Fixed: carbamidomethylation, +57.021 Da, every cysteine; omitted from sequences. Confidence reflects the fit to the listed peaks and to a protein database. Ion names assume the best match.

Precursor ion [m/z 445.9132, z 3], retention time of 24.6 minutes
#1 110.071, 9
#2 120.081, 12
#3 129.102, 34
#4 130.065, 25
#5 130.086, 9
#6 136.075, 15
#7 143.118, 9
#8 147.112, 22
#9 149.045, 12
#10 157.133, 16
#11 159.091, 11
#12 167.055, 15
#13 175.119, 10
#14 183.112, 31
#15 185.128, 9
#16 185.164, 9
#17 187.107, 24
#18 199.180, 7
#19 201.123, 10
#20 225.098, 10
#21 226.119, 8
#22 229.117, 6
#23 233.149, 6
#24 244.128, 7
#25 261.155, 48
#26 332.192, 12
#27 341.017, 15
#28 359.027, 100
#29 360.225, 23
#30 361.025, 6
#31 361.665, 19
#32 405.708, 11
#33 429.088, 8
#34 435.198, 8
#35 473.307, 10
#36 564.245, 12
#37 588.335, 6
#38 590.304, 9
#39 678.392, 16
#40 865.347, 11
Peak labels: y1-H2O+ (129.102); y1+ (147.112); a2+ (157.133); y7++ (405.708); y1-NH3+ (130.086); b2+ (185.128); imm H (110.071)
Possible identities: {"ALLLDPHNESVK": 0.80, "RLWQAYVSANK": 0.05}
Different peptides fit this precursor.

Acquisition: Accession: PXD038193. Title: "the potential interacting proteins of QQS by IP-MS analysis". Sample species: Arabidopsis thaliana. Conditions of this sample: material: anthers; time: flower stage 12-15; genotype: QQS overexpression (35S:QQS-GFP); extract: anti-GFP immunoprecipitation. enzyme=trypsin. Peptides were fragmented with HCD and the spectra were recorded on LTQ.